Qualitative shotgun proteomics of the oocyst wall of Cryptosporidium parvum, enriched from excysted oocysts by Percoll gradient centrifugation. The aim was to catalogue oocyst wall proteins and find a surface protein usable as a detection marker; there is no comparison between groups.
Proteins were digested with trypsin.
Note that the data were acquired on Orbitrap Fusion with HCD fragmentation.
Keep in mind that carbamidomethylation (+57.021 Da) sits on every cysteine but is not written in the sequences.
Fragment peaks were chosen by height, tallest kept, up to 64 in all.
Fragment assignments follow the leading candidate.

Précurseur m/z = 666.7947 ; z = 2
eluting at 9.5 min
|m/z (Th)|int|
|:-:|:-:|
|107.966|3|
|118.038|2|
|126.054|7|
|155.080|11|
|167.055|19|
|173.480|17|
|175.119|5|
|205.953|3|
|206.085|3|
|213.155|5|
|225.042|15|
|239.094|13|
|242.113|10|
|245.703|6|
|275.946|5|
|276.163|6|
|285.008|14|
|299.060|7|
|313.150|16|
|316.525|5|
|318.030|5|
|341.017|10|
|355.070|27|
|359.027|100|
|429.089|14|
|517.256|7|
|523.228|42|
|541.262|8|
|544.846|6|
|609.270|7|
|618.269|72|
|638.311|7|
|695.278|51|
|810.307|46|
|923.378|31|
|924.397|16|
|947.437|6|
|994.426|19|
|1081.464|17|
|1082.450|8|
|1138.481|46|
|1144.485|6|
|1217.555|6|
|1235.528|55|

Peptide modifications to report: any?
No, nothing to report.

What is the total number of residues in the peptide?
The peptide has 13 residues.

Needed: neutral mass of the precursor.
1331.575 Da [(m/z − 1.00728) × 2].

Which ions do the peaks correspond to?
155.08 internal PG | 175.12 y1 | 242.11 internal PGS | 276.16 y2 | 313.15 internal PGSA | 523.23 y4 | 541.26 internal PGSALD | 609.27 y12-H2O²⁺ | 618.27 y12²⁺ | 638.31 b7 | 695.28 y6 | 810.31 y7 | 923.38 y8 | 994.43 y9 | 1081.46 y10 | 1138.48 y11 | 1235.53 y12

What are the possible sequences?
- PPGSALDGDSCTR (confidence 0.99)

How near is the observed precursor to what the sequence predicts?
The deviation from the calculated m/z of 666.7961 is -2.0 ppm.